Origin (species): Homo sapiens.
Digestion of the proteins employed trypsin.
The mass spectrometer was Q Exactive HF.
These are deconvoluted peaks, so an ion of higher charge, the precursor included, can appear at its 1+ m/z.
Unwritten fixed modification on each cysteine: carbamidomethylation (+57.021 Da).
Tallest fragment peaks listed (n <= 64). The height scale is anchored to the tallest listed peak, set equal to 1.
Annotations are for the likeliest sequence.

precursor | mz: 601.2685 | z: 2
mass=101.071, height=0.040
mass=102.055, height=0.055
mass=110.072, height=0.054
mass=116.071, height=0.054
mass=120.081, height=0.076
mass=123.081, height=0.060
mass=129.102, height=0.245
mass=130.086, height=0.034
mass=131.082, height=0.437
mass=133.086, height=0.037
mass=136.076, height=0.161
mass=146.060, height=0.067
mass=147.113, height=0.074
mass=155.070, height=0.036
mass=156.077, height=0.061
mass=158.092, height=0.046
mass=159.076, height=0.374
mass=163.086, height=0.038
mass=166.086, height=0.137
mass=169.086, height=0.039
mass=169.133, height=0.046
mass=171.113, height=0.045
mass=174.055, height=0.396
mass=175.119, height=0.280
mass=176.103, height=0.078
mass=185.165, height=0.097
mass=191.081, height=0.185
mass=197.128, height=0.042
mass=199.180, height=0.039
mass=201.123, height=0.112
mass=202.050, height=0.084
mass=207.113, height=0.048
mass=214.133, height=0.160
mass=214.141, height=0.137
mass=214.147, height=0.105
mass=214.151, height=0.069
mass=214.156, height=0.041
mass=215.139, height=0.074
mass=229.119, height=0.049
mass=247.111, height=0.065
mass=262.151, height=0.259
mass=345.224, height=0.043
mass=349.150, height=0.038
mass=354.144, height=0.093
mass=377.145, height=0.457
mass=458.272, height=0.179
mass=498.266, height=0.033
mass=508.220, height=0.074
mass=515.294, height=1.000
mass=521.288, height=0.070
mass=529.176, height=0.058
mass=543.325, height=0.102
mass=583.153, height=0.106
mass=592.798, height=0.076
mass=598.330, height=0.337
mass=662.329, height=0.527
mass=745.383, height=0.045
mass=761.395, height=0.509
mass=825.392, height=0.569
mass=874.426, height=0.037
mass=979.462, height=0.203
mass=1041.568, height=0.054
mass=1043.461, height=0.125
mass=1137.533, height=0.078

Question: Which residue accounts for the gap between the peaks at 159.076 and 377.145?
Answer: Gap: 218.069 | Match: tryptophan (W) with dioxidation | Residue mass: 218.069

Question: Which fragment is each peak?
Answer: 175.12 (y1), 262.15 (y2), 458.27 (y4), 515.29 (y5), 662.33 (y6), 825.39 (y7), 1043.46 (y8), 159.08 (b2), 377.15 (b3), 158.09 (y1-NH3), 498.27 (y5-NH3), 598.33 (y6-CH4SO), 761.40 (y7-CH4SO), 979.46 (y8-CH4SO), 131.08 (a2), 349.15 (a3), 169.13 (internal-PV-CO), 197.13 (internal-PV), 529.18 (internal-W[Dioxidation]YM[Oxidation]), 136.08 (imm. Y)

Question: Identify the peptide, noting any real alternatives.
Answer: SAW[Dioxidation]YM[Oxidation]GPVSR
Estimated probability: 90%

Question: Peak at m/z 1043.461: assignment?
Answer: m/z 1043.461 represents y8, namely the last 8 residues (WYMGPVSR), charge 1+.